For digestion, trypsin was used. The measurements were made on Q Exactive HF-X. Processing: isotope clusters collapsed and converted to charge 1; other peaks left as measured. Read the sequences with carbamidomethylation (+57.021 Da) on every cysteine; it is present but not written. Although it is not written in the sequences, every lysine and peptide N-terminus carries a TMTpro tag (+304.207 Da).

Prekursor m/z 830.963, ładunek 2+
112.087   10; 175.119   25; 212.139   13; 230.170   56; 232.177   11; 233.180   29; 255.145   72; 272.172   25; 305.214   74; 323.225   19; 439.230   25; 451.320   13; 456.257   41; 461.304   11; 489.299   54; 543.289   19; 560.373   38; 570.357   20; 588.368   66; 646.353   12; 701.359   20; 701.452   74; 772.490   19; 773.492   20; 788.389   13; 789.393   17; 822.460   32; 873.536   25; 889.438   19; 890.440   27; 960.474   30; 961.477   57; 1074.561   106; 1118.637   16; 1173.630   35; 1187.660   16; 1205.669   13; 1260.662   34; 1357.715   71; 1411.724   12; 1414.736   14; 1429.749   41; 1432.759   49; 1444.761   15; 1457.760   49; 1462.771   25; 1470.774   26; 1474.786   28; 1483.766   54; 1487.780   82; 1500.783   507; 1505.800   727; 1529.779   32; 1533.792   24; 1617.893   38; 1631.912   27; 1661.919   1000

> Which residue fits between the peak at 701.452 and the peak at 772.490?
Delta = 71.038; match: alanine (A) (residue mass 71.037).

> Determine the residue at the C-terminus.
R, that is, arginine.

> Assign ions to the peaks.
112.087: imm(R-NH3)
175.119: y1
255.145: y2-NH3
272.172: y2
305.214: intact tag
439.230: y4-NH3
456.257: y4
461.304: a2
489.299: b2
543.289: y5
560.373: a3
570.357: b3-H2O
588.368: b3
701.359: y7
701.452: b4
772.490: b5
773.492: b5 13C
788.389: y8
873.536: b6
889.438: y9
960.474: y10
1118.637: b9
1187.660: b10-H2O
1205.669: b10

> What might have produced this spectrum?
PSVLATSGTSPSPR
Confidence: 99%

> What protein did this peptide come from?
Microtubule-associated protein (MAP4, A0A9F5IVT9), residues 2255 to 2268.

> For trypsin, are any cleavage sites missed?
The peptide contains none.

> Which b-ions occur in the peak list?
b2, b3, b4, b5, b6, b9 and b10.